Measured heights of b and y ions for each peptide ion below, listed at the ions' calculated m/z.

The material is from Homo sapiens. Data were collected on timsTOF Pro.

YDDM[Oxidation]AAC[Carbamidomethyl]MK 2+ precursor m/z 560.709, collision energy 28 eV
m/z 580.258 intensidad 100 y5,
m/z 394.124 intensidad 72 b3,
m/z 509.221 intensidad 69 y4,
m/z 957.347 intensidad 49 y8,
m/z 683.234 intensidad 40 b6,
m/z 279.098 intensidad 38 b2,
m/z 541.160 intensidad 37 b4,
m/z 727.294 intensidad 35 y6,
m/z 278.153 intensidad 34 y2,
m/z 438.184 intensidad 27 y3,
m/z 612.197 intensidad 26 b5,
m/z 842.320 intensidad 26 y7,
m/z 843.265 intensidad 24 b7,
m/z 974.305 intensidad 15 b8

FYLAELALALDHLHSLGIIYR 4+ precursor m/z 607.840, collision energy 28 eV
m/z 604.849 intensidad 100 y10²⁺,
m/z 662.362 intensidad 84 y11²⁺,
m/z 311.139 intensidad 82 b2,
m/z 967.547 intensidad 64 y17²⁺,
m/z 754.423 intensidad 57 y13²⁺,
m/z 624.303 intensidad 48 b5,
m/z 734.456 intensidad 43 y6,
m/z 903.025 intensidad 42 y16²⁺,
m/z 621.372 intensidad 38 y5,
m/z 424.223 intensidad 36 b3,
m/z 810.965 intensidad 36 y14²⁺,
m/z 958.547 intensidad 34 y8,
m/z 846.483 intensidad 33 y15²⁺,
m/z 821.488 intensidad 31 y7,
m/z 1003.065 intensidad 31 y18²⁺,
m/z 451.266 intensidad 30 y3,
m/z 718.904 intensidad 26 y12²⁺,
m/z 737.387 intensidad 23 b6,
m/z 1071.631 intensidad 22 y9,
m/z 921.508 intensidad 21 b8,
m/z 808.424 intensidad 10 b7

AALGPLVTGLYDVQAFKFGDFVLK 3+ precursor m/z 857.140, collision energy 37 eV
m/z 1398.778 intensidad 100 y12,
m/z 974.514 intensidad 94 y17²⁺,
m/z 895.480 intensidad 88 y15²⁺,
m/z 1129.117 intensidad 80 y20²⁺,
m/z 313.187 intensidad 67 b4,
m/z 838.938 intensidad 67 y14²⁺,
m/z 923.991 intensidad 66 y16²⁺,
m/z 1080.591 intensidad 66 y19²⁺,
m/z 825.451 intensidad 65 y7,
m/z 893.545 intensidad 63 b10,
m/z 1171.636 intensidad 63 b12,
m/z 622.392 intensidad 50 b7,
m/z 975.030 intensidad 45 b19²⁺,
m/z 523.324 intensidad 39 b6

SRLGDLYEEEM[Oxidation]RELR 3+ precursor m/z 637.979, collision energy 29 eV
m/z 467.735 intensidad 100 b8²⁺,
m/z 692.332 intensidad 99 y10²⁺,
m/z 749.846 intensidad 81 y11²⁺,
m/z 425.216 intensidad 72 y6²⁺,
m/z 532.256 intensidad 66 b9²⁺,
m/z 834.898 intensidad 66 y13²⁺,
m/z 934.463 intensidad 62 b8,
m/z 805.420 intensidad 59 b7,
m/z 812.867 intensidad 58 b13²⁺,
m/z 642.357 intensidad 48 b6,
m/z 1063.505 intensidad 42 b9,
m/z 529.273 intensidad 40 b5,
m/z 288.203 intensidad 33 y2,
m/z 1192.548 intensidad 20 b10

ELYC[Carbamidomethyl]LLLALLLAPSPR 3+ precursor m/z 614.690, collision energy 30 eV
m/z 527.294 intensidad 100 y5,
m/z 640.378 intensidad 61 y6,
m/z 456.257 intensidad 43 y4,
m/z 792.396 intensidad 38 b6,
m/z 753.462 intensidad 38 y7,
m/z 976.517 intensidad 32 b8

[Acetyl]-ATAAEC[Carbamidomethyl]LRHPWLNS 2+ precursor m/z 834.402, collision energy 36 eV
m/z 616.309 intensidad 100 y5,
m/z 519.256 intensidad 72 y4,
m/z 759.334 intensidad 71 b7,
m/z 357.177 intensidad 68 b4,
m/z 909.469 intensidad 55 y7,
m/z 646.250 intensidad 27 b6

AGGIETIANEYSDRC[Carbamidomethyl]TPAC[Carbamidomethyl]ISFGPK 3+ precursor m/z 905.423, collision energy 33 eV
m/z 1001.443 intensidad 100 y17²⁺,
m/z 648.372 intensidad 93 y6,
m/z 869.889 intensidad 82 b16²⁺,
m/z 428.214 intensidad 76 b5,
m/z 1208.549 intensidad 76 y21²⁺,
m/z 1144.028 intensidad 63 y20²⁺,
m/z 529.262 intensidad 48 b6,
m/z 1036.962 intensidad 48 y18²⁺,
m/z 642.346 intensidad 41 b7,
m/z 1093.504 intensidad 33 y19²⁺

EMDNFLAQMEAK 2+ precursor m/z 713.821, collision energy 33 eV
m/z 677.329 intensidad 100 y6,
m/z 790.413 intensidad 78 y7,
m/z 606.292 intensidad 73 y5,
m/z 347.193 intensidad 65 y3,
m/z 637.229 intensidad 58 b5,
m/z 490.160 intensidad 51 b4,
m/z 376.117 intensidad 41 b3,
m/z 478.233 intensidad 40 y4,
m/z 1166.551 intensidad 31 y10,
m/z 937.481 intensidad 24 y8,
m/z 1209.491 intensidad 13 b10,
m/z 949.408 intensidad 12 b8,
m/z 1051.524 intensidad 12 y9,
m/z 750.313 intensidad 11 b6

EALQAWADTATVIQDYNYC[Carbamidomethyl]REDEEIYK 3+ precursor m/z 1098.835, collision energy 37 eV
m/z 1263.060 intensidad 100 y20²⁺,
m/z 1155.023 intensidad 73 y18²⁺,
m/z 513.267 intensidad 70 b5,
m/z 1019.447 intensidad 70 y15²⁺,
m/z 1298.579 intensidad 64 y21²⁺,
m/z 1119.505 intensidad 62 y17²⁺,
m/z 699.346 intensidad 55 b6

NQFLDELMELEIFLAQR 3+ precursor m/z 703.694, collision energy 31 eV
m/z 747.331 intensidad 100 b6,
m/z 303.178 intensidad 69 y2,
m/z 989.578 intensidad 60 y8,
m/z 390.177 intensidad 56 b3,
m/z 747.451 intensidad 56 y6,
m/z 487.299 intensidad 55 y4,
m/z 503.261 intensidad 52 b4,
m/z 1120.498 intensidad 39 b9,
m/z 374.215 intensidad 39 y3,
m/z 1118.620 intensidad 38 y9,
m/z 876.494 intensidad 34 y7,
m/z 860.415 intensidad 32 b7,
m/z 1233.582 intensidad 29 b10,
m/z 618.288 intensidad 27 b5,
m/z 634.367 intensidad 27 y5,
m/z 374.229 intensidad 21 y6²⁺,
m/z 991.455 intensidad 12 b8